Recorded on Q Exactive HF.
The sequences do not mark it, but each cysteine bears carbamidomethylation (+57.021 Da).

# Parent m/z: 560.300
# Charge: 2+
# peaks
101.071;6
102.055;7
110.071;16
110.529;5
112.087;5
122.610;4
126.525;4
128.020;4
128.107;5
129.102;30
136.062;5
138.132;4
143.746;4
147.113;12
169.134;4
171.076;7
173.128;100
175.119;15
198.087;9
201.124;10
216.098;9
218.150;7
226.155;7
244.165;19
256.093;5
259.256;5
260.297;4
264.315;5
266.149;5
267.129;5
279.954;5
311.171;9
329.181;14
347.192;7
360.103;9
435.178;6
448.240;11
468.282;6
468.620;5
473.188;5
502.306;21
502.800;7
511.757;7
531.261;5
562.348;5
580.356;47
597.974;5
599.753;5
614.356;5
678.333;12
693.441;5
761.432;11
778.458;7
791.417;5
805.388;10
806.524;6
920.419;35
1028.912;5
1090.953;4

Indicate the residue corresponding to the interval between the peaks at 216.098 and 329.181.
The interval measures 113.083 and matches leucine or isoleucine (L/I), residue mass 113.084.

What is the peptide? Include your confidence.
QSLIPRT[+79.9663]PK (99%)

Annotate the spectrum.
147.113 -> y1, 244.165 -> y2, 678.333 -> y5, 791.417 -> y6, 216.098 -> b2, 329.181 -> b3, 129.102 -> y1-H2O, 226.155 -> y2-H2O, 580.356 -> y5-H3PO4, 693.441 -> y6-H3PO4, 806.524 -> y7-H3PO4, 198.087 -> b2-H2O, 311.171 -> b3-H2O, 778.458 -> b7-H3PO4, 101.071 -> a1, 435.178 -> PRT[+79.9663] internal, 112.087 -> imm. R-NH3

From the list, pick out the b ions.
b2 and b3.

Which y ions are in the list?
y1, y2, y5 and y6.

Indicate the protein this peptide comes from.
Deoxynucleotidyltransferase terminal-interacting protein 2 (DNTTIP2, Q5QJE6), residues 55 to 63.